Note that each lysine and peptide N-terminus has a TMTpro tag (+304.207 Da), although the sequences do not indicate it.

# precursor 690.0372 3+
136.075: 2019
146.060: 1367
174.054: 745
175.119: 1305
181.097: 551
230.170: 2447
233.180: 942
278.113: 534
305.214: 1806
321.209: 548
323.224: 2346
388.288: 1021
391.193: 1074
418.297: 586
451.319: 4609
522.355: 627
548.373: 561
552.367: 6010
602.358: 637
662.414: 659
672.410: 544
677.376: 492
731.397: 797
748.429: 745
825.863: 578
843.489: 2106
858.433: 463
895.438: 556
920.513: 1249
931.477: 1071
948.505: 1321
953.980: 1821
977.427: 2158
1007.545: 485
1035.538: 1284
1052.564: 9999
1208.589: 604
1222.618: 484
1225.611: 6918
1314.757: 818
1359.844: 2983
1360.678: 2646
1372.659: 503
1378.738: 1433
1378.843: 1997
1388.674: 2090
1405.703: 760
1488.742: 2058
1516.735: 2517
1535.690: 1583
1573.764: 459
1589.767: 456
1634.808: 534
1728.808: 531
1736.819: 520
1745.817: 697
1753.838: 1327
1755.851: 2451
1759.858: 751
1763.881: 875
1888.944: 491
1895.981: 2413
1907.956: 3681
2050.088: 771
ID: SRAEAESW(kyn)YQTK (0.90)
Chemical formula: C78[13C]14H144N20[15N]4O29
Error: +0.8 ppm
Bond coverage: 7 of 11
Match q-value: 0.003
What each peak is:
y1+ 451.319
y2+ 552.367
y4+ 843.489
b4+ 748.429
b6+ 948.505
b7+ 1035.538
b8+ 1225.611
b9+ 1388.674
b10+ 1516.735
y3-H2O+ 662.414
b3-NH3+ 602.358
b4-NH3+ 731.397
b6-NH3+ 931.477
b8-NH3+ 1208.589
a6+ 920.513
a7+ 1007.545
a9+ 1360.678
a10+ 1488.742
immonium Y 136.075
cleaved tag 305.214

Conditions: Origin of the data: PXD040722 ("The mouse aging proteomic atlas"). The sample derives from Mus musculus. Conditions of this sample: strain: C57BL/6J; genotype: wild type; mixed in run: ages 6, 15, 24 and 30 months. Protease for the digest: trypsin. The experiment used Orbitrap Fusion Lumos as its mass spectrometer.